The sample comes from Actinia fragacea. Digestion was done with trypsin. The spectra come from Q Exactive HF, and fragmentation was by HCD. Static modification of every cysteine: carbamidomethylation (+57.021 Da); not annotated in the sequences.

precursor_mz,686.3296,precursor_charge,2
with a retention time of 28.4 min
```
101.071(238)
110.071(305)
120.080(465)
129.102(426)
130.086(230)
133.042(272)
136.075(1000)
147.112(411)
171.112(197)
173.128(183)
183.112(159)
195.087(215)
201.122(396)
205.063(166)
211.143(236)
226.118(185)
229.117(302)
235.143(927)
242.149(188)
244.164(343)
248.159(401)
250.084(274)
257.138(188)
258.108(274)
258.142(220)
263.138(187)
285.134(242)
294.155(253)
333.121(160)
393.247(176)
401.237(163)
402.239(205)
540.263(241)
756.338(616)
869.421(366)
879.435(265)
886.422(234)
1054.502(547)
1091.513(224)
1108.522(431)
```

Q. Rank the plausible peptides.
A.
- LGM[+15.9949]GQLSEYETK: probable, 90%

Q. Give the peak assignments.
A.
y1	147.112
y2	248.159
y4	540.263
y6	756.338
y7	869.421
y9	1054.502
b2	171.112
y1-H2O	129.102
y1-NH3	130.086
internal M[+15.9949]GQ	333.121
Imm-Q	101.071
Imm-Y	136.075

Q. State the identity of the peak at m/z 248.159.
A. At m/z 248.159 the ion is y2, which denotes the last 2 residues (TK), charge 1+.

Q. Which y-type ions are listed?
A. y1, y2, y4, y6, y7 and y9.

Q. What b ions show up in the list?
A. b2.